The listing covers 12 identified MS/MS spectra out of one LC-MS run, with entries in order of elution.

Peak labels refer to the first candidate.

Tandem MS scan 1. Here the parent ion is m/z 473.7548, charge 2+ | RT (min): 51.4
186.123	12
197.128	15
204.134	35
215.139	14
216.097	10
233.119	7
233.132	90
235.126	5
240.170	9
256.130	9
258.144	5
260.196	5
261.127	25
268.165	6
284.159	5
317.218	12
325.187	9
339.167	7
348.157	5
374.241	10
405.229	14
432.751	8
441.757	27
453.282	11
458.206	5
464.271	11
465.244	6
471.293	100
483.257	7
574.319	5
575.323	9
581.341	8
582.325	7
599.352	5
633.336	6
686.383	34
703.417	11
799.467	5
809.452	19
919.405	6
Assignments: y2 +GK (204.134), y3 +I (317.218), y4 +G (374.241), y5 +P (471.293), y6 +Q (599.352), y7 +S (686.383), y8 +L (799.467), b2 +M(ox)L (261.127), b3 +S (348.157), y2-H2O (186.123), y6-NH3 (582.325), b2-CH4SO (197.128), b3-CH4SO (284.159), b4-H2O (458.206), a2 (233.132), parent-CH4SO^2 (441.757), parent-NH3^2 (465.244), internal SQ (216.097), internal PGI (268.165), internal PGIG (325.187)
Peptide candidates:
- M(ox)LSQPGIGK (near certain, 99%)

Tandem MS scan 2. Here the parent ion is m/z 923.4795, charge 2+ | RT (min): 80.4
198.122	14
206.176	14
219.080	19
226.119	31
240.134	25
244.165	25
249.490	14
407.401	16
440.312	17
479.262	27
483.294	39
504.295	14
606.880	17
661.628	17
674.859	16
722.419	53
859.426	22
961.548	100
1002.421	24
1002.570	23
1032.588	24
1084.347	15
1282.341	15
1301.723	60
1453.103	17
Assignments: y2 +PK (244.165), y5 +PAA (483.294), y8 +PAA (722.419), y11 +PAA (961.548), y12 +A (1032.588), y15 +PTA (1301.723), b2 +AM(ox) (219.080), internal PQ-CO (198.122), internal PQ (226.119), internal AAP (240.134), internal PAAPAA (479.262)
Peptide candidates:
- AM(ox)TPQPTAAPAAPAAPAAPK (very likely, 90%)

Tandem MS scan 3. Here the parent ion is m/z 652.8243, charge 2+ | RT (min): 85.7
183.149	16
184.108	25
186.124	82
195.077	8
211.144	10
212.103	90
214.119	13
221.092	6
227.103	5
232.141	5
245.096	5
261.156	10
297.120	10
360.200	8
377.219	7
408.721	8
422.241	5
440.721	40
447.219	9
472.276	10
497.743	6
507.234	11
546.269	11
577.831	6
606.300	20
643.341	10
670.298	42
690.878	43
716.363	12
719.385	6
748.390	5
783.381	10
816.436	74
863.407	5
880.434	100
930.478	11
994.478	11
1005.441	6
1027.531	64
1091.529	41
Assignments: y2 +GR (232.141), y3 +Q (360.200), y4 +M(ox) (507.234), y5 +Y (670.298), y6 +I (783.381), y7 +P (880.434), y7^2 (440.721), y8 +N (994.478), y8^2 (497.743), y9 +P (1091.529), y9^2 (546.269), b2 +NV (214.119), y5-CH4SO (606.300), y6-CH4SO (719.385), y7-CH4SO (816.436), y7-NH3 (863.407), y7-CH4SO^2 (408.721), y8-CH4SO (930.478), y9-CH4SO (1027.531), a2 (186.124), internal PI-CO (183.149), internal PN-CO (184.108), internal PI (211.144), internal PN (212.103), internal PNPI (422.241)
Peptide candidates:
- NVPNPIYM(ox)QGR (near certain, 99%)

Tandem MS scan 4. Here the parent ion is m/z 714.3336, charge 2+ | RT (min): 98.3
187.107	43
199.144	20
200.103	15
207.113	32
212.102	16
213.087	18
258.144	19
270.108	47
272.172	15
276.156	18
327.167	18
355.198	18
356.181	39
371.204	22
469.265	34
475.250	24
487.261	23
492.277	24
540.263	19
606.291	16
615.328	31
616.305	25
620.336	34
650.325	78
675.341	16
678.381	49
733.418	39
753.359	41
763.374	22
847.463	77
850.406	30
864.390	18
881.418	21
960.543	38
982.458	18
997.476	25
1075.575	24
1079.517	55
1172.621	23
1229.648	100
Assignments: y2 +EK (276.156), y4 +AQ (475.250), y5 +M (606.291), y6 +F (753.359), y7 +Q (881.418), y8 +T (982.458), y9 +P (1079.517), y9^2 (540.263), y2-H2O (258.144), y7-NH3 (864.390), a2 (207.113), internal PTQ (327.167)
Peptide candidates:
- FSNPTQFMAQEK (near certain, 99%)

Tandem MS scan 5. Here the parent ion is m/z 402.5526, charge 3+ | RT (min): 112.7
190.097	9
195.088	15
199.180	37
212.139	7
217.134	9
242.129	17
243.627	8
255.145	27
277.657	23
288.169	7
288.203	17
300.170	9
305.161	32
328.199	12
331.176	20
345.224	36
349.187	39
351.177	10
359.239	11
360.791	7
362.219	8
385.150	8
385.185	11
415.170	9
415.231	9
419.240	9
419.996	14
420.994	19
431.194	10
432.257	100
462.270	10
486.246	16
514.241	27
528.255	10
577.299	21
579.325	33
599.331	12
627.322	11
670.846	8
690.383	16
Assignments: y2 +LR (288.203), y3 +G (345.224), y4 +S (432.257), y5 +F (579.325), b4 (351.177), b5 +Y (514.241), b6 +I (627.322), y3-NH3 (328.199), y4-NH3 (415.231), b6-H2O^2 (305.161), a5 (486.246), a6 (599.331), internal GH (195.088), internal GHGY (415.170)
Peptide candidates:
- VGHGYIFSGLR (near certain, 99%)

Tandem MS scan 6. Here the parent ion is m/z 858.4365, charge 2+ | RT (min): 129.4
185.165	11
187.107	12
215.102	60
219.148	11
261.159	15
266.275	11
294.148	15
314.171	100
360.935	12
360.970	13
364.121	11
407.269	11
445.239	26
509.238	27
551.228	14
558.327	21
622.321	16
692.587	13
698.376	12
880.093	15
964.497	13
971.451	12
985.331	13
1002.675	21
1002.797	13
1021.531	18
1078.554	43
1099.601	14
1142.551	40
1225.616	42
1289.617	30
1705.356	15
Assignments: y2 +M(ox)K (294.148), y4 +SQ (509.238), y5 +L (622.321), y11 (1142.551), y12 +F (1289.617), b2 +VD (215.102), b3 +V (314.171), y4-CH4SO (445.239), y5-CH4SO (558.327), y10-CH4SO (1021.531), y11-CH4SO (1078.554), y12-CH4SO (1225.616), a2 (187.107), internal IF (261.159)
Peptide candidates:
- VDVIFGGSGYVLSQM(ox)K (very likely, 90%)

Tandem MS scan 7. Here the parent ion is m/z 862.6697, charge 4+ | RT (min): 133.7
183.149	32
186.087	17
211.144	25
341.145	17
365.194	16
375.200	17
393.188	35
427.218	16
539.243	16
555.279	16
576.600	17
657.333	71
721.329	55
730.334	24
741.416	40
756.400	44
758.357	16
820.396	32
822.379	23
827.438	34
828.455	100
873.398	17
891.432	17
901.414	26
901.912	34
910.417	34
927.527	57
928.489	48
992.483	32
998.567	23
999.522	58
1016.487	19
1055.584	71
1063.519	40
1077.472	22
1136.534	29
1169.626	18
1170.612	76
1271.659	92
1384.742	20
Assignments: y3 +AER (375.200), y7 (721.329), y8 +V (820.396), y9 +A (891.432), y10 +T (992.483), y11 +A (1063.519), b4 (393.188), b10 (1077.472), b10^2 (539.243), b14^2 (730.334), b18^2 (910.417), b23^2 (1136.534), y7-CH4SO (657.333), y8-CH4SO (756.400), y9-CH4SO (827.438), y10-CH4SO (928.489), y11-CH4SO (999.522), y13-CH4SO (1169.626), b16-H2O^2 (822.379), b18-H2O^2 (901.414), a4 (365.194), b18-H2O^2 M+1 (901.912)
Peptide candidates:
- TPGHPEYGHTPGVETTTGPLGQGIATAVGM(ox)AAAER (very likely, 90%)
Likely also present: AGDPLTDGAVSPQDILR/2 at m/z 862.94, with b4 (341.145), b6 (555.279), y7 (828.455), y8 (927.527), y9 (998.567), y10 (1055.584), y11 (1170.612), y12 (1271.659), y13 (1384.742)

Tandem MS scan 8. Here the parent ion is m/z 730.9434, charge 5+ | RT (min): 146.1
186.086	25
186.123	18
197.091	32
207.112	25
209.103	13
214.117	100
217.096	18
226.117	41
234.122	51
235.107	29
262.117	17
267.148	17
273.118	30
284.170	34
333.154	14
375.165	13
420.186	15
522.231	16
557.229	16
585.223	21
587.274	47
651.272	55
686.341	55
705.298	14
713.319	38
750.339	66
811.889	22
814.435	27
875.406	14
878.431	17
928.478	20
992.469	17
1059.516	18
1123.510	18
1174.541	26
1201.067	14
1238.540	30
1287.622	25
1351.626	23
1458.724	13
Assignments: y4 (522.231), y5 +E (651.272), y6 +V (750.339), y7 +K (878.431), y8 +N (992.469), y9 +M (1123.510), y10 +D (1238.540), y11 +I (1351.626), y14^2 +TGI (811.889), y21^2 (1201.067), b2 +VN (214.117), y5-CH4SO (587.274), y6-CH4SO (686.341), y7-CH4SO (814.435), y8-CH4SO (928.478), y9-CH4SO (1059.516), y10-CH4SO (1174.541), y11-CH4SO (1287.622), b2-NH3 (197.091), a2 (186.123), internal SGQ (273.118), internal GQF (333.154), internal FSGQ (420.186)
Peptide candidates:
- VNFSGQFFDAHSYGVDKETGIIDMNKVEEM(ox)AR (very likely, 90%)

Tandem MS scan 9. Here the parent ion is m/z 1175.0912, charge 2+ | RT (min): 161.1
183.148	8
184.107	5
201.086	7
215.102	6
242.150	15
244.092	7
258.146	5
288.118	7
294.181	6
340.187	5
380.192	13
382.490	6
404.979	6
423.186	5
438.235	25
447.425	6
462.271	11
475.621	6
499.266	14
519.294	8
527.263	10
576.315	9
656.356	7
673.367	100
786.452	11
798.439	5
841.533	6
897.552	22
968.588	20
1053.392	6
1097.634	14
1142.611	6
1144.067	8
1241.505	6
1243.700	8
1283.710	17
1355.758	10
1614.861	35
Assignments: y2 +FK (294.181), y4 +PA (462.271), y5 +G (519.294), y6 +G (576.315), y7 +P (673.367), y8 +I (786.452), y11 +NEI (1142.611), b2 +LQ (242.150), internal PGGPA (380.192), internal PGGPAF (527.263)
Peptide candidates:
- LQMENEYTVVNEIIPGGPAFK (very likely, 90%)
Likely also present: DVAESSM(ox)PYAWEAGPQTLLLR/2 at m/z 1175.57, with b2 (215.102), y8 (897.552), y9 (968.588), y10 (1097.634), y11 (1283.710), y14 (1614.861)

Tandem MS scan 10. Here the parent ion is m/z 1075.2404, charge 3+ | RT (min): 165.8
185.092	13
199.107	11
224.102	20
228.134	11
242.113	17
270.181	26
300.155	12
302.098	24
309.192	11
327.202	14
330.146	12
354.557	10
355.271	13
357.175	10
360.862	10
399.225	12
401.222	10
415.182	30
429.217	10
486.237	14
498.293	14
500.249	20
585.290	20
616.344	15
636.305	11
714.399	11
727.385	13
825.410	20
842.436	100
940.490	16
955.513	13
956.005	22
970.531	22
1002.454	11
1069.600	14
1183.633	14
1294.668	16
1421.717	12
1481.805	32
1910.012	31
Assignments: y5 (616.344), y7 +PE (842.436), y8 +K (970.531), y9 +V (1069.600), y10 +N (1183.633), y13 +GLQ (1481.805), y17 (1910.012), y17^2 (955.513), b3 +VGL (270.181), b5 +ID (498.293), y4-NH3 (500.249), y7-NH3 (825.410), y11-NH3 (1294.668), internal PS (185.092), internal PT (199.107), internal GPS-H2O (224.102), internal VQ (228.134), internal GPS (242.113), internal IDA (300.155), internal DAD (302.098), internal PTM (330.146), internal EVQ (357.175), internal GLID (399.225), internal MVGL (401.222), internal IDAD (415.182), internal PTMV (429.217), internal PTMVG (486.237)
Peptide candidates:
- VGLIDADLYGPSIPTMVGLQNVKPEVQNQK (very likely, 90%)

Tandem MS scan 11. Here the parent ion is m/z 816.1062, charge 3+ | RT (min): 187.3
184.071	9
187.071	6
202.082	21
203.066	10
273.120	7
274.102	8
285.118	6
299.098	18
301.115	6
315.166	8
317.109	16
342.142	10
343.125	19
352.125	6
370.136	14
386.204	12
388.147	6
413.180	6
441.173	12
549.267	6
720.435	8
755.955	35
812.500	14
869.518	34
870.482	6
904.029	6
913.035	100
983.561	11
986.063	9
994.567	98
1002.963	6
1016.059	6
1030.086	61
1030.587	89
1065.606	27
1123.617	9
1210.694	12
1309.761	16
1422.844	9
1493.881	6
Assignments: y12^2 (720.435), y13^2 +A (755.955), y14^2 +I (812.500), y15^2 +N (869.518), y16^2 +S (913.035), y17^2 +Y (994.567), y18^2 +A (1030.086), y19^2 +A (1065.606), b3 +GGS (202.082), b4 +D (317.109), b5 +A (388.147), y2-NH3 (273.120), y7-NH3 (870.482), y8-NH3 (983.561), y10-NH3 (1210.694), y11-NH3 (1309.761), y12-NH3 (1422.844), y13-NH3 (1493.881), y16-H2O^2 (904.029), y17-NH3^2 (986.063), b3-H2O (184.071), b4-H2O (299.098), b5-H2O (370.136), b6-H2O (441.173), internal DA (187.071), internal SD (203.066), internal SDA (274.102), internal SNI (315.166), internal SNIA (386.204), y18^2 M+1 (1030.587)
Peptide candidates:
- GGSDAAYSNIAIVNLIQTVIRDR (very likely, 90%)

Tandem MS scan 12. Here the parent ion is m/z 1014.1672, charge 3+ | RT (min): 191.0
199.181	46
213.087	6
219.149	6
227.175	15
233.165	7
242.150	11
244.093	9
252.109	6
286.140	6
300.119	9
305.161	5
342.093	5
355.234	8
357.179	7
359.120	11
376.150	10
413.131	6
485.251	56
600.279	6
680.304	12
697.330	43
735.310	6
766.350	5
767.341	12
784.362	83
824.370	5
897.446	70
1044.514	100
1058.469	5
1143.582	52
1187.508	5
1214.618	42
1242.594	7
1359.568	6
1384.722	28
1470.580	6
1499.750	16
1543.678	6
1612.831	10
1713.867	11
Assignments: y3 +YFR (485.251), y4 +D (600.279), y5 +P (697.330), y6 +S (784.362), y7 +I (897.446), y8 +F (1044.514), y9 +V (1143.582), y10 +A (1214.618), y12 +GL (1384.722), y13 +D (1499.750), y14 +L (1612.831), b2 +LL (227.175), b3 +Q (355.234), y2-NH3 (305.161), y5-NH3 (680.304), y6-H2O (766.350), y6-NH3 (767.341), a2 (199.181), internal PD (213.087), internal LQ (242.150), internal QD (244.093), internal NH (252.109), internal LDG (286.140), internal SPD (300.119), internal LQD (357.179), internal QDD (359.120), internal PDY (376.150)
Peptide candidates:
- LLQDDASFWNHTLDGLAVFISPDYFR (near certain, 99%)

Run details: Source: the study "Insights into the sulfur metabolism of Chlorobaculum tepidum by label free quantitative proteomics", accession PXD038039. Sampled organism(s): Chlorobaculum tepidum TLS. Recorded for this sample: material: whole cell lysate; time: 40 hours post incubation. Enzymatic digestion was performed using trypsin. Fragmentation | HCD.